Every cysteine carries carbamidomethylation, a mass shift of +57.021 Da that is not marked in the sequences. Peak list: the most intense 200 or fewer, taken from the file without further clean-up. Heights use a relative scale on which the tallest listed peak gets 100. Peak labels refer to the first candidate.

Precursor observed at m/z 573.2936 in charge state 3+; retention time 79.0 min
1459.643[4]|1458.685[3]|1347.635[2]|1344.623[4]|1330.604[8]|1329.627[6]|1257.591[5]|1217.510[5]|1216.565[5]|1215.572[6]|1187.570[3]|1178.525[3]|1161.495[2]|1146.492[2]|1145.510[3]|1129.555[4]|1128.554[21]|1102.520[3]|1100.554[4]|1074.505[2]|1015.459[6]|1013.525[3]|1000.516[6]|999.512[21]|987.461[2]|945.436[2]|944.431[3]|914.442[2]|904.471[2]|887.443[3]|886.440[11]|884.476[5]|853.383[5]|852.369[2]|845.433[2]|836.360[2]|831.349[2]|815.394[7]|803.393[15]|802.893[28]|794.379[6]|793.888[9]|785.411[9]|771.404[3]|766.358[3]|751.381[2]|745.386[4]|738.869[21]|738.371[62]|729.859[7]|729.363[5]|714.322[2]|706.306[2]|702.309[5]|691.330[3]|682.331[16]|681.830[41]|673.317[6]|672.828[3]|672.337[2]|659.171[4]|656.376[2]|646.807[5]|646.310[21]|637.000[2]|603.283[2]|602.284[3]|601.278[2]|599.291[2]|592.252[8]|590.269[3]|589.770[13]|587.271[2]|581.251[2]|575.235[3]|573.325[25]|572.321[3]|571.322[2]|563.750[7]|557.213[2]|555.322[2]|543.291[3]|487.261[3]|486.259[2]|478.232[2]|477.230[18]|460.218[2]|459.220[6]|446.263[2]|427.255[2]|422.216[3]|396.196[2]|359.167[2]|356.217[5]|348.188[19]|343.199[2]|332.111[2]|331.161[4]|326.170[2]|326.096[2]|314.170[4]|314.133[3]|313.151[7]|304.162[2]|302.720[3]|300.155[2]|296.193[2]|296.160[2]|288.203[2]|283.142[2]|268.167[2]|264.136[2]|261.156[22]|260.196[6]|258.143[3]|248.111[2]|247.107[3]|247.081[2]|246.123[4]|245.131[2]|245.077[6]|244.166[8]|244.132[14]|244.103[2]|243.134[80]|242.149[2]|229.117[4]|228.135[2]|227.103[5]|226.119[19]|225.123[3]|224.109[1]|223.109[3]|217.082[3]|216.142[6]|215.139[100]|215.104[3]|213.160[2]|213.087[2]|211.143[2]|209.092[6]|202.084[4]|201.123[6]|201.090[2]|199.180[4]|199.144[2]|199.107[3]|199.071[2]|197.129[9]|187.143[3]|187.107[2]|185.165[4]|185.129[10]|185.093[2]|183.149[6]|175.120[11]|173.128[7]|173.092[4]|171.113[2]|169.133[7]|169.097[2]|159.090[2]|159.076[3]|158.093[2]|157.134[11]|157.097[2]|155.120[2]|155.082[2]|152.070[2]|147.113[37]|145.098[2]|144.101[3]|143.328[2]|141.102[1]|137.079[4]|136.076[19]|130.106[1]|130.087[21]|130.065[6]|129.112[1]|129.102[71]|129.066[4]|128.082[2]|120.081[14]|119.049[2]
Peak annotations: [(147.11, "y1 +K"), (261.16, "y2 +N"), (348.19, "y3 +S"), (477.23, "y4 +E"), (592.25, "y5 +D"), (691.33, "y6 +V"), (1178.53, "y10"), (589.77, "y10++"), (646.31, "y11++ +I"), (681.83, "y12++ +A"), (738.37, "y13++ +L"), (802.89, "y14++ +E"), (243.13, "b2 +IE"), (356.22, "b3 +L"), (427.26, "b4 +A"), (729.36, "b13++"), (129.10, "y1-H2O"), (130.09, "y1-NH3"), (244.13, "y2-NH3"), (331.16, "y3-NH3"), (459.22, "y4-H2O"), (575.24, "y5-NH3"), (673.32, "y6-H2O"), (1161.50, "y10-NH3"), (581.25, "y10-NH3++"), (672.83, "y12-H2O++"), (729.86, "y13-NH3++"), (793.89, "y14-H2O++"), (794.38, "y14-NH3++"), (225.12, "b2-H2O"), (215.14, "a2"), (157.13, "internal LA-CO"), (173.13, "internal IS-CO"), (185.13, "internal LA"), (187.11, "internal VD-CO"), (199.07, "internal ES-H2O"), (201.12, "internal IS"), (202.08, "internal SN"), (215.10, "internal VD"), (217.08, "internal ES"), (229.12, "internal EV"), (245.08, "internal DE"), (296.16, "internal ELA-H2O"), (314.17, "internal ELA"), (332.11, "internal DES"), (359.17, "internal SRD"), (216.14, "a2 iso1"), (478.23, "y4 iso1"), (590.27, "y10++ iso1"), (646.81, "y11++ iso1"), (682.33, "y12++ iso1"), (738.87, "y13++ iso1"), (803.39, "y14++ iso1")]
Best candidate: IELAISRDEVDESNK (secure)
Precursor mass error: +3.5 ppm
Share of listed intensity explained: 59%
Bond coverage: 11 of 14
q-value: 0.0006
Source protein: FK506-binding protein 5-like (CELE_F56D5.6, Q20881)
Residues: 228-242
Protein's organism: Caenorhabditis elegans
Neutral mass: 1716.859 Da
Order not shown by the fragments: S6-E9

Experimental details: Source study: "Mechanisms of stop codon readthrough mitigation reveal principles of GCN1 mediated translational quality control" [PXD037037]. Species in the dataset: Caenorhabditis elegans and Homo sapiens. For digestion, trypsin was used. MS/MS on Q Exactive HF, fragmentation by HCD.